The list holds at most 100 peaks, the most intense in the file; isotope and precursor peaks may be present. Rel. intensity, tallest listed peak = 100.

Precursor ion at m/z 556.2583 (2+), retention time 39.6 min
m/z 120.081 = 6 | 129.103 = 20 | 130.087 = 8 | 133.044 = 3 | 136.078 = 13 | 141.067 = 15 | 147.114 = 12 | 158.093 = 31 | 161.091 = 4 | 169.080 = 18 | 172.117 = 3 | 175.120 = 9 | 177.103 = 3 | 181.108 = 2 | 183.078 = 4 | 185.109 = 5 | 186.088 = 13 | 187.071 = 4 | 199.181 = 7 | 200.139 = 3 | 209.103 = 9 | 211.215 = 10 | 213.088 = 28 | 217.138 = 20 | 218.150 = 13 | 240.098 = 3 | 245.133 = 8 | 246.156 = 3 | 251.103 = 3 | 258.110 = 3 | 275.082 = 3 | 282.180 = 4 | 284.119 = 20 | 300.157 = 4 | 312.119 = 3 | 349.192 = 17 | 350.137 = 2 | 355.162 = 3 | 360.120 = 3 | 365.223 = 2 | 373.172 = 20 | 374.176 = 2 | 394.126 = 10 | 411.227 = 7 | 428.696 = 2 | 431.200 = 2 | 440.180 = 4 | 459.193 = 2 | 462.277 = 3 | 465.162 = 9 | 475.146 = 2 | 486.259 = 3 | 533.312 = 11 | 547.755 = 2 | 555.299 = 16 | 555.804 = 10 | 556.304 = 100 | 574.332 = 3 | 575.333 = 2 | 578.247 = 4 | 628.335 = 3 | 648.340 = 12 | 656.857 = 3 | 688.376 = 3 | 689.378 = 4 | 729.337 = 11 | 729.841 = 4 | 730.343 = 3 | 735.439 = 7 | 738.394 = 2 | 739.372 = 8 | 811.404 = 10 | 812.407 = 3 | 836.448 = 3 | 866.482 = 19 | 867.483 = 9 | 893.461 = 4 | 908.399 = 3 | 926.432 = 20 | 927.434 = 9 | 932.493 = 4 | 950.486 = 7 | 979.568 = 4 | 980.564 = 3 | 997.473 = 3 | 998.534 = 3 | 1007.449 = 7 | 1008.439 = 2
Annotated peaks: y1 = 147.114 | y2 = 218.150 | y3 = 349.192 | y4 = 462.277 | y5 = 533.312 | y6 = 648.340 | y7 = 811.404 | y8 = 926.432 | y9 = 997.473 | b2 = 186.088 | y1-H2O = 129.103 | y1-NH3 = 130.087 | y2-H2O = 200.139 | a2 = 158.093 | int DAL = 300.157 | int ADY = 350.137 | int DYD = 394.126 | int DALM = 431.200 | int ADYD = 465.162 | imm. Y = 136.078 | y7 iso1 = 812.407 | y8 iso1 = 927.434
Candidate peptides:
#1 NADYDALMAK: 0.99
Mods: none
Molecular formula: C47H74N12O17S
Precursor error: +0.4 ppm
Matched intensity: 31%
Bond coverage: 9 of 9
Protein: Oligopeptide ABC transporter, periplasmic oligopeptide-binding protein (BruAb2_0684, Q577U3)
Taxon: Brucella abortus
Precursor neutral mass: 1110.502 Da

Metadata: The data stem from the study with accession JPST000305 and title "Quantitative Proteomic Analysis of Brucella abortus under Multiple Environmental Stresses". The sample material stems from Brucella abortus. Cleaved with trypsin. Mass spectrometer used: Q Exactive.